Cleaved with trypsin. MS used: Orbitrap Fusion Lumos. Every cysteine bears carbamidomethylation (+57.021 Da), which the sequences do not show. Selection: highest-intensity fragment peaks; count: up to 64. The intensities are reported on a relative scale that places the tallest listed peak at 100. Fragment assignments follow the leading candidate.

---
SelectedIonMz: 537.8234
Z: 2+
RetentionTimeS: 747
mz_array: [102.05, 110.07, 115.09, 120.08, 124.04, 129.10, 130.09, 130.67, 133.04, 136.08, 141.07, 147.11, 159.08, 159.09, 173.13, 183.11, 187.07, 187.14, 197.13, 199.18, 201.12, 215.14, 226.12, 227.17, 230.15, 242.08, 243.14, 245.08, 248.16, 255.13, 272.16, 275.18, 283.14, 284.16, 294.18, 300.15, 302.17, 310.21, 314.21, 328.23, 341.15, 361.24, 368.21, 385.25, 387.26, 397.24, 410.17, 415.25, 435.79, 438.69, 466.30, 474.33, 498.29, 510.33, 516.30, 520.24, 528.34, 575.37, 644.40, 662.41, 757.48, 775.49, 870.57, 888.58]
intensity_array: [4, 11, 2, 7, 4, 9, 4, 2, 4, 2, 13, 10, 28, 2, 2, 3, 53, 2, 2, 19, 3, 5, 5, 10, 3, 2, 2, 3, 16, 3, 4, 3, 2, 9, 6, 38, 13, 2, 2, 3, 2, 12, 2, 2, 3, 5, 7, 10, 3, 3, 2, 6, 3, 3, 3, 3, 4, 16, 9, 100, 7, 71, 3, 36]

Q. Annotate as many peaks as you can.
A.
147.11  y1
248.16  y2
361.24  y3
474.33  y4
575.37  y5
662.41  y6
775.49  y7
888.58  y8
187.07  b2
300.15  b3
129.10  y1-H2O
130.09  y1-NH3
230.15  y2-H2O
644.40  y6-H2O
757.48  y7-H2O
870.57  y8-H2O
435.79  y8-H2O^2
159.08  a2
272.16  a3
173.13  int(LS-CO)
183.11  int(LS-H2O)
187.14  int(TL-CO)
197.13  int(TL-H2O)
199.18  int(LL-CO)
201.12  int(LS)
215.14  int(TL)
227.17  int(LL)
284.16  int(LST-H2O)
302.17  int(LST)
314.21  int(LLS)
415.25  int(LLST)
102.05  immonium E

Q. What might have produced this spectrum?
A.
1. GELLSTLLTK (99%)

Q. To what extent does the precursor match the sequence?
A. theoretical_mz=537.8239; error=-0.9 ppm.

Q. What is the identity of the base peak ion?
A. The signal at m/z 662.41 is annotated y6: the last 6 residues (STLLTK), charge 1+.

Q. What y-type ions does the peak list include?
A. y1, y2, y3, y4, y5, y6, y7 and y8.

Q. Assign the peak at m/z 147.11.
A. The peak at m/z 147.11 is assigned to y1, which represents the last residue (K), charge 1+.